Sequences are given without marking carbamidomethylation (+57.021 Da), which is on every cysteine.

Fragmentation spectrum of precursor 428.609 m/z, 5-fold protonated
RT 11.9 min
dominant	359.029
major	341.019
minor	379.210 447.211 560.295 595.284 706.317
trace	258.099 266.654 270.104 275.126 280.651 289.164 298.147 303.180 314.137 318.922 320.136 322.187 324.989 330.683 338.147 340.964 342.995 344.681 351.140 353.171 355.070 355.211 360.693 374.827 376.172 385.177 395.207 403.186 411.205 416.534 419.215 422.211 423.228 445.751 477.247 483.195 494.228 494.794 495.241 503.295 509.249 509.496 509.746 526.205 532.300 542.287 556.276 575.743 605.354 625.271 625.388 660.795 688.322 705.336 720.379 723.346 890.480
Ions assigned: y3+ = 355.211; y5+ = 605.354; y5++ = 303.180; y6+ = 720.379; y6++ = 360.693; y8+ = 890.480; y8++ = 445.751; y18^5 = 411.205; b9++ = 526.205; b9+++ = 351.140; b10++ = 575.743; b11++ = 625.271; b12++ = 660.795
ID: SCHQAQSHDVVAVDLHAHK
Reliability: 90%
PTMs: only the fixed ones
Formula: C89H139N31O29S
Calculated monoisotopic mass: 2138.0076 Da
Intensity explained: 7%
Bond coverage: 8 of 18
Protein: 16S rRNA (cytosine(967)-C(5))-methyltransferase (rsmB, Q1DCG5)
Protein positions: 265-283
Taxon: Myxococcus xanthus
Residues the ladder does not order: C2-D9, L15-H16, A17-K19

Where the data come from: The analysed material came from Myxococcus xanthus DK 1622. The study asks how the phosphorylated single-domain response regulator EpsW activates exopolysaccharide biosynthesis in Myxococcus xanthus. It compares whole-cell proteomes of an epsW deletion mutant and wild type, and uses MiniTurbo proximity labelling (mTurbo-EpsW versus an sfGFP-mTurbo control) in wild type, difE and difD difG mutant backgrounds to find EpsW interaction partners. Conditions of this sample: strain: DK1622 background; material: cells. The proteins were cleaved with trypsin. Instrument = Orbitrap Exploris 480; fragmentation = HCD.